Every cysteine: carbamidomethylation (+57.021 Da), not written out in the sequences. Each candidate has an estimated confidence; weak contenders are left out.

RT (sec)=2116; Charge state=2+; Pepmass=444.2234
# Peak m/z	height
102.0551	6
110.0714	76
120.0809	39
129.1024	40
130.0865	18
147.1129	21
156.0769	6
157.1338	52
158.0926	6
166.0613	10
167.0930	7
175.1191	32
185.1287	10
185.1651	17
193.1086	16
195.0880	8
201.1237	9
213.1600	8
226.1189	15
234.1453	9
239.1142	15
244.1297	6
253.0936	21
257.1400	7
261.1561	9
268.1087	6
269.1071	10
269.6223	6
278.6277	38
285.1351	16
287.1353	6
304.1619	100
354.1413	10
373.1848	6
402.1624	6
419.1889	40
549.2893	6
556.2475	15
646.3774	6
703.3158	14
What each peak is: y2 (304.1619), imm. H (110.0714), a2 (157.1338), y3 (419.1889), imm. F (120.0809), y4++ (278.6277), y1 (175.1191), internal HN[+0.9840] (253.0936), internal FH (285.1351), y4 (556.2475), y5 (703.3158), b2 (185.1287), internal FH-CO (257.1400), y1-NH3 (158.0926), y4-H2O++ (269.6223), y2-NH3 (287.1353), y3-NH3 (402.1624), imm. E (102.0551)
Best candidate: AIFHN[+0.9840]ER
Assignment confidence: 0.99
Modified residues: deamidation on N5 | Chemical formula: C39H58N12O12 | Calculated mass: 886.4297 Da | Matched intensity: 66% | Backbone bonds with an ion: 5 of 6 | Source protein: L-lactate dehydrogenase (ldh, Q8RED8) | Residues: 245-251 | Protein's organism: Fusobacterium nucleatum

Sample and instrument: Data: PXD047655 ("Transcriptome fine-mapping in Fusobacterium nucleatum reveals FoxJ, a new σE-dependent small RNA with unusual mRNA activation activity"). The sample under study is from Fusobacterium nucleatum subsp. nucleatum ATCC 23726. Protease: trypsin. Acquired on Orbitrap Fusion with HCD.